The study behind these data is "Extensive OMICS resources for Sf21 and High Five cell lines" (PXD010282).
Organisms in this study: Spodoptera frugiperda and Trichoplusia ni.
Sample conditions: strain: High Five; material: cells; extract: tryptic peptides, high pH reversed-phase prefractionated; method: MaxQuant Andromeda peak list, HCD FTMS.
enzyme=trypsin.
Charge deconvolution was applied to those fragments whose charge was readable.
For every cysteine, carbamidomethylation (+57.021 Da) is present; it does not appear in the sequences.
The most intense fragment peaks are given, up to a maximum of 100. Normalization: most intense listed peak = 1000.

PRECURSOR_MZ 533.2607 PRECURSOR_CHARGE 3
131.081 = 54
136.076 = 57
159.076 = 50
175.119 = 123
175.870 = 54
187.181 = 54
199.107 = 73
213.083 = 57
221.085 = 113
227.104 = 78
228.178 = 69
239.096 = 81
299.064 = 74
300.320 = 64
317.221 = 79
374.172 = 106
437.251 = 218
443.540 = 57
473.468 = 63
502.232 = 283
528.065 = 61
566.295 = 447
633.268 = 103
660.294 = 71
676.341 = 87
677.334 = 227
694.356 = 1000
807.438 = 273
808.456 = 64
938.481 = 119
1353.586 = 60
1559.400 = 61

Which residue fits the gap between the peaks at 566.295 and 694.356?
The spacing of 128.061 matches glutamine (Q), whose residue mass is 128.059.

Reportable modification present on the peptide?
No, none to report.

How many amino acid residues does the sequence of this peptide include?
The peptide has 13 residues.

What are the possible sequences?
* ASPEFQMIQEYVR [99%]

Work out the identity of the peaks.
694.356 y5 | 566.295 y4 | 502.232 internal PEFQ | 807.438 y6 | 677.334 y5-NH3 | 437.251 y3 | 175.119 y1 | 938.481 y7 | 374.172 internal PEF | 633.268 internal PEFQM | 676.341 y5-H2O | 227.104 internal PE | 199.107 internal PE-CO | 660.294 b6 | 136.076 Y immonium | 131.081 a2 | 159.076 b2

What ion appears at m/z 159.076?
The ion b2 accounts for m/z 159.076: the first 2 residues (AS), charge 1+.